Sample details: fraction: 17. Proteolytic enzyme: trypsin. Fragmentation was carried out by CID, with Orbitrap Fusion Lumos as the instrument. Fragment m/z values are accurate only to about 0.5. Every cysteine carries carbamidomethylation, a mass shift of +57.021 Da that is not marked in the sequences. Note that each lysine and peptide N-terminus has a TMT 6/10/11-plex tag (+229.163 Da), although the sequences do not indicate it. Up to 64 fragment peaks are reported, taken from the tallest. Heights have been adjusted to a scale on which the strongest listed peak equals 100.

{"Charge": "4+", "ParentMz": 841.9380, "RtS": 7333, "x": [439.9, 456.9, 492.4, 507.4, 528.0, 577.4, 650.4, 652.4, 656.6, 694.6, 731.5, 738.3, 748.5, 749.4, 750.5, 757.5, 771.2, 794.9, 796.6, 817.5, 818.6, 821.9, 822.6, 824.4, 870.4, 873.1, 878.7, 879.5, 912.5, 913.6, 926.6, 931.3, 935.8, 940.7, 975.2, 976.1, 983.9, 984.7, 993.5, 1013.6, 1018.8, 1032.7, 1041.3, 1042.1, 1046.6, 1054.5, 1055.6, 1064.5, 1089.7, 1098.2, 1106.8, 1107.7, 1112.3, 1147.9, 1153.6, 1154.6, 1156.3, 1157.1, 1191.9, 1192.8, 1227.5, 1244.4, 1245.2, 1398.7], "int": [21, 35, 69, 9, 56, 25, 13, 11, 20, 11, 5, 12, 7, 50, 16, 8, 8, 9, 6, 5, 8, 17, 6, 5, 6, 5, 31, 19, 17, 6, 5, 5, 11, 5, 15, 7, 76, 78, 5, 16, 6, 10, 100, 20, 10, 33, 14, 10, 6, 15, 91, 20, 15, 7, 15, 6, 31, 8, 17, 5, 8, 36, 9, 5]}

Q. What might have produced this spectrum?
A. AYGEVYAAVMNPINEYKDPENILHR (very strong, 99%)

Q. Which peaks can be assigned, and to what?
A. [(652.4, "y5"), (878.7, "y7"), (439.9, "y7++"), (993.5, "y8"), (757.5, "y10++"), (821.9, "y11++"), (935.8, "y13++"), (983.9, "y14++"), (656.6, "y14+++"), (1041.3, "y15++"), (694.6, "y15+++"), (1106.8, "y16++"), (738.3, "y16+++"), (1156.3, "y17++"), (771.2, "y17+++"), (1191.9, "y18++"), (794.9, "y18+++"), (818.6, "y19+++"), (650.4, "b4"), (749.4, "b5"), (912.5, "b6"), (456.9, "b6++"), (492.4, "b7++"), (1054.5, "b8"), (528.0, "b8++"), (1153.6, "b9"), (577.4, "b9++"), (1398.7, "b11"), (1244.4, "b18++"), (1064.5, "b24+++"), (975.2, "y14-H2O++"), (731.5, "b5-H2O"), (750.5, "b5 isotope"), (879.5, "y7 isotope"), (913.6, "b6 isotope"), (1055.6, "b8 isotope"), (1154.6, "b9 isotope")]